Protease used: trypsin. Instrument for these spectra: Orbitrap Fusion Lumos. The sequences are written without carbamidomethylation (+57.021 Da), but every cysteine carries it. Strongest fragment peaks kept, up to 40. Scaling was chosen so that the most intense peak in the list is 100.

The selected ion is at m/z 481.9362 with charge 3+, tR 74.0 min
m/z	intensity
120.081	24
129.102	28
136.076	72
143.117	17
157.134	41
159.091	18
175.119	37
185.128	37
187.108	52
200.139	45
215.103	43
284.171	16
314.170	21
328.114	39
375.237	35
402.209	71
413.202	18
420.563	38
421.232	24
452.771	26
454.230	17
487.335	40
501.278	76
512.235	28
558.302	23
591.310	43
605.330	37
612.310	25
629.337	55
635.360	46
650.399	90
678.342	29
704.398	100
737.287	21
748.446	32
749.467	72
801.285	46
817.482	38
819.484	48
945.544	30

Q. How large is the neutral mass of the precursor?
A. First m/z − 1.00728, then × 3: 1442.787 Da.

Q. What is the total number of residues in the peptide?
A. Residues: 13.

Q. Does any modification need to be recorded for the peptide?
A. No modifications to list.

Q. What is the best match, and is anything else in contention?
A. IAPDDIAITLHHK (0.99)

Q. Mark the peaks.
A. 284.171 y(2) | 421.232 y(3) | 635.360 y(5) | 748.446 y(6) | 819.484 y(7) | 420.563 y(11)+++ | 185.128 b(2) | 512.235 b(5) | 129.102 y(1)-H2O | 678.342 b(7)-H2O | 157.134 a(2)